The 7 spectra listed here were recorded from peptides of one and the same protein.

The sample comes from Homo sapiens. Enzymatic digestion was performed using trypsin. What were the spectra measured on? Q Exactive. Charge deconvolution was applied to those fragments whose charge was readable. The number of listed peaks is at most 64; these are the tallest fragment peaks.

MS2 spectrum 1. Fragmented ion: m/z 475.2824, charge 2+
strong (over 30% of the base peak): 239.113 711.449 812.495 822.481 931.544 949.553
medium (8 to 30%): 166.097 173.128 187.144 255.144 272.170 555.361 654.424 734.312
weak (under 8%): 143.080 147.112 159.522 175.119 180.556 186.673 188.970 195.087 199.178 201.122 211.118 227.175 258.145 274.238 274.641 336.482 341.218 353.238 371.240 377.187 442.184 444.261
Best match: HTGVALVPR [almost certain, 99%]
Peaks accounted for: 175.119 = y1; 211.118 = a2; 239.113 = b2; 255.144 = y2-NH3; 258.145 = internal TGV; 272.170 = y2; 341.218 = internal GVAL; 371.240 = y3; 555.361 = y5; 654.424 = y6; 711.449 = y7; 812.495 = y8; 949.553 = precursor

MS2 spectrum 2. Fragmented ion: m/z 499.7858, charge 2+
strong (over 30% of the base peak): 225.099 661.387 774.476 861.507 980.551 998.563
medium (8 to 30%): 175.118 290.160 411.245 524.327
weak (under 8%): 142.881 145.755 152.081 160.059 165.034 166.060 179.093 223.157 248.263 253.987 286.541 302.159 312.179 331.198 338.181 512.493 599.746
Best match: HSLHIVHR [almost certain, 99%]
Peaks accounted for: 175.118 = y1; 225.099 = b2; 312.179 = y2; 331.198 = y5^2; 338.181 = b3; 411.245 = y3; 524.327 = y4; 661.387 = y5; 774.476 = y6; 861.507 = y7; 998.563 = precursor

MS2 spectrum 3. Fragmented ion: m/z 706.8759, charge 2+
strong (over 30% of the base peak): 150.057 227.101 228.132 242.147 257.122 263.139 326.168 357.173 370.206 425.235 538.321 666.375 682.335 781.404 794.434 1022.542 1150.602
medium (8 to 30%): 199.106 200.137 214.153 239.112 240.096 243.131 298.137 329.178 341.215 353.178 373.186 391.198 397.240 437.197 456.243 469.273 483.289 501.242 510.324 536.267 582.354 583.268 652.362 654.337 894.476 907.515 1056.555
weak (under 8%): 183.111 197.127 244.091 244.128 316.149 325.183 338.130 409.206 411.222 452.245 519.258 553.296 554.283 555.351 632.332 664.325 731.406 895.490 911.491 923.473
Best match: GGLEPEVVLQQLM [almost certain, 99%]
Peaks accounted for: 150.057 = y1; 200.137 = a3; 228.132 = b3; 263.139 = y2; 326.168 = internal PEV; 329.178 = a4; 341.215 = internal VLQ; 357.173 = b4; 370.206 = internal LQQ; 373.186 = y3-H2O; 391.198 = y3; 425.235 = internal PEVV; 469.273 = internal VLQQ; 483.289 = internal LQQL; 501.242 = y4-H2O; 519.258 = y4; 538.321 = internal PEVVL; 583.268 = b6; 632.332 = y5; 654.337 = a7; 664.325 = b7-H2O; 666.375 = internal PEVVLQ; 682.335 = b7; 731.406 = y6; 781.404 = b8; 1022.542 = b10; 1150.602 = b11

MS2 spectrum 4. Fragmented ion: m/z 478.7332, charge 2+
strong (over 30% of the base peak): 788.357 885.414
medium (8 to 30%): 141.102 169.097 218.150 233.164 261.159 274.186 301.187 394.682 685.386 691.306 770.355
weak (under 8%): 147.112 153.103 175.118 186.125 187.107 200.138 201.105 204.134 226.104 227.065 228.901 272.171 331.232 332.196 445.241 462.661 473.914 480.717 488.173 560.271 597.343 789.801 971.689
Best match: APPMDGSPGK [highly likely, 90%]
Peaks accounted for: 141.102 = a2; 147.112 = y1; 169.097 = b2; 186.125 = y2-H2O; 187.107 = y2-NH3; 204.134 = y2; 301.187 = y3; 394.682 = y8^2; 445.241 = y5; 560.271 = y6; 691.306 = y7; 770.355 = y8-H2O; 788.357 = y8; 885.414 = y9

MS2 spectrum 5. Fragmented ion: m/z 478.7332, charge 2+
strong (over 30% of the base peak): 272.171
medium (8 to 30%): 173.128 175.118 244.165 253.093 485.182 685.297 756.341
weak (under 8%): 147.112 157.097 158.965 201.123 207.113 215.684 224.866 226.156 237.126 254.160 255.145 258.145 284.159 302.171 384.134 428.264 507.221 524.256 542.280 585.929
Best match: TVTMHDPR [almost certain, 98%]
Peaks accounted for: 173.128 = a2; 175.118 = y1; 201.123 = b2; 253.093 = internal HD; 254.160 = y2-H2O; 255.145 = y2-NH3; 272.171 = y2; 284.159 = b3-H2O; 302.171 = b3; 384.134 = internal MHD; 485.182 = internal TMHD; 524.256 = y4; 685.297 = b6; 756.341 = y6

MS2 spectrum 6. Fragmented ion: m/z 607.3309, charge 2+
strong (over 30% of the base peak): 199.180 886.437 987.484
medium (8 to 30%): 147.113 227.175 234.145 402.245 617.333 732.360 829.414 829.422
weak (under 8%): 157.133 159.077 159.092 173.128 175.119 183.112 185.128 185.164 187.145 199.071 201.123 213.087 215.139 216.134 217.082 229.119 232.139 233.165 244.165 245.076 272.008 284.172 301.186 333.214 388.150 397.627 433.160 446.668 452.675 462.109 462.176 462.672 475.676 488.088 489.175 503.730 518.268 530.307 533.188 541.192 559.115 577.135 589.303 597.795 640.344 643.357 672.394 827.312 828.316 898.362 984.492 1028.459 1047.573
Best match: LITGPDSQGLGR [almost certain, 99%]
Peaks accounted for: 159.077 = internal TG; 175.119 = y1; 187.145 = internal IT-CO; 199.180 = a2; 213.087 = internal PD; 215.139 = internal IT; 227.175 = b2; 232.139 = y2; 402.245 = y4; 530.307 = y5; 617.333 = y6; 732.360 = y7; 829.414 = y8; 886.437 = y9; 987.484 = y10

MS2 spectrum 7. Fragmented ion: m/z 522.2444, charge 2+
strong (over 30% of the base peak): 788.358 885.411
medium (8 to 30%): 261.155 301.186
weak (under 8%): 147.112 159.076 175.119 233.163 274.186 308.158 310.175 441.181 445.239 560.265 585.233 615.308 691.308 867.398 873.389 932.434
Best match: SAPPMDGSPGK [almost certain, 99%]
Peaks accounted for: 147.112 = y1; 159.076 = b2; 301.186 = y3; 441.181 = internal PPMD; 445.239 = y5; 560.265 = y6; 585.233 = internal PPMDGS; 691.308 = y7; 788.358 = y8; 867.398 = y9-H2O; 885.411 = y9

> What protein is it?
Serine/threonine-protein kinase/endoribonuclease IRE2 (ERN2, Q76MJ5).

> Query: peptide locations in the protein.
TVTMHDPR (165-172), SAPPMDGSPGK (186-196), APPMDGSPGK (187-196), HTGVALVPR (305-313), GGLEPEVVLQQLM (610-622), HSLHIVHR (629-636), LITGPDSQGLGR (644-655).

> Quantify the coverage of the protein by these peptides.
The coverage comes to 61 of 926 residues, or 7%.